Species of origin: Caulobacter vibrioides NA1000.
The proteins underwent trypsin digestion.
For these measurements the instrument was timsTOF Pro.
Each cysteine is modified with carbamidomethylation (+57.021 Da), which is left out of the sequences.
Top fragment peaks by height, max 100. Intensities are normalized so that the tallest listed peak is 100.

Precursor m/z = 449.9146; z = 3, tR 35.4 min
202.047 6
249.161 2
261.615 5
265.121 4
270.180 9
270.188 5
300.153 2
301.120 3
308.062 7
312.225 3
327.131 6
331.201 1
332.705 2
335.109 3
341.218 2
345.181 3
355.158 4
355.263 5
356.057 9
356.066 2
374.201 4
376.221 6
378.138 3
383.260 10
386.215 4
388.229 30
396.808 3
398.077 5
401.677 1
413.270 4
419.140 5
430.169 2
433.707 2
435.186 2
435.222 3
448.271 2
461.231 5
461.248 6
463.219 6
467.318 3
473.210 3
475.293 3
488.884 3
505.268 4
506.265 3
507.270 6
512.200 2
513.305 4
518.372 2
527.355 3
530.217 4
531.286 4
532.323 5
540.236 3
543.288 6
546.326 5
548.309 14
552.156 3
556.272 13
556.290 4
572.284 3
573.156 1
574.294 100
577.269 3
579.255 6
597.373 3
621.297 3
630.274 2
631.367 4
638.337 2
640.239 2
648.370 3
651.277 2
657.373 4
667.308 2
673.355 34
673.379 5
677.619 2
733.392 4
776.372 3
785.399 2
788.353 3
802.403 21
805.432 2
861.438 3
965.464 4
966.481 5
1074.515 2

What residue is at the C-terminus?
Arginine (R)

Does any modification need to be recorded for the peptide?
No reportable modification.

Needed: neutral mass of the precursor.
With 1.00728 as the proton mass, (m/z − 1.00728) × 3 = 1346.722 Da.

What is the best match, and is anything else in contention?
AVVLYEVGENVR
Confidence: confident, 99%

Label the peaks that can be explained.
574.294 = y5, 673.355 = y6, 388.229 = y3, 802.403 = y7, 383.260 = b4, 270.180 = b3, 376.221 = internal VLY, 546.326 = b5, 965.464 = y8, 312.225 = internal VVL, 475.293 = internal VVLY

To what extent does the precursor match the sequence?
Expected m/z 449.9137; deviation +1.9 ppm.

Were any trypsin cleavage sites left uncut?
Missed sites: 0.